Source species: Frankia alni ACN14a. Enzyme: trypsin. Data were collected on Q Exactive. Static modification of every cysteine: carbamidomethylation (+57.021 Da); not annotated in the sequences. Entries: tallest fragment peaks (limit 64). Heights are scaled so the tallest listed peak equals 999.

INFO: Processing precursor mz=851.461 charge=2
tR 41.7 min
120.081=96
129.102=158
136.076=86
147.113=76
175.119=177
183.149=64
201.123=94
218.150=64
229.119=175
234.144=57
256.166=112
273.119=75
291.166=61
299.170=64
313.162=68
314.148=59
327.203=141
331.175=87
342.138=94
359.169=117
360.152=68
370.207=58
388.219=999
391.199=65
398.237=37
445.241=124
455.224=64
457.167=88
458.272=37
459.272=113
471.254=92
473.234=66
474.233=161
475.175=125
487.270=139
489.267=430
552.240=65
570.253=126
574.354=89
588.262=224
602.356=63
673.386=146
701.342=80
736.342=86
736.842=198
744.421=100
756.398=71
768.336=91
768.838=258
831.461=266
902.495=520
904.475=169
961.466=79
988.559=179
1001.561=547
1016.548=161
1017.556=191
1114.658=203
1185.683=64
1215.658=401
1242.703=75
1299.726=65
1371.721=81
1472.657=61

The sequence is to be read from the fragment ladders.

With a charge of 2+, the precursor at m/z 851.461 amounts to 1700.907 Da as a neutral molecule.

From a start of water plus a proton (19.018), the y ions read from the C-terminal end:
y1 147.113: +128.095 = K
y2 234.144: +87.031 = S
y3 291.166: +57.022 = G
y4 388.219: +97.053 = P
y5 489.267: +101.048 = T
y6 602.356: +113.089 = L/I
y7 673.386: +71.030 = A
y8 744.421: +71.035 = A
y9 831.461: +87.040 = S
y10 902.495: +71.034 = A
y11 1001.561: +99.066 = V
y13 1185.683: +184.122 = a gap that fits A + L/I (order open)
y14 1242.703: +57.020 = G
y15 1299.726: +57.023 = G
Spacing between the final y ion and MH+: 402.19 = a gap (residues unknown)

b ladder as read from the N-terminus, with a proton (1.007) as the base:
b2 229.119: +228.112 = a gap that fits D + L/I, or E + V, or M + P (order open)
b? 588.262: +359.143 = a gap (residues unknown)
b? 701.342: +113.080 = L/I

Joining the ladders at b 229.119 and y 1299.726: 174.08 = tentatively S + S
Joining the ladders at b 588.262 and y 1185.683: 71.02 = A

Result: <228.112><174.08>GGALVASAALTPGSK, incomplete where a mass is shown. I and L are not distinguished.

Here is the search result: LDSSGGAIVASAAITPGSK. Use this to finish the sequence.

LD accounts for the 228.112 gap (calc. 228.111).
SS accounts for the 174.08 gap (calc. 174.064).
The peptide's calculated mass is 1700.894 Da.

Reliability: highly likely
Ion assignments:
y1-H2O 129.102
y1 147.113
a2 201.123
b2 229.119
y2 234.144
internal-AAI 256.166
internal-SGGA 273.119
y3 291.166
internal-GGAI 299.170
y4-H2O 370.207
y4 388.219
y5-H2O 471.254
y5 489.267
b7-H2O 570.253
b7 588.262
y6 602.356
y7 673.386
b8 701.342
y8 744.421
y9 831.461
y10 902.495
y11 1001.561
y13 1185.683
y14 1242.703
y15 1299.726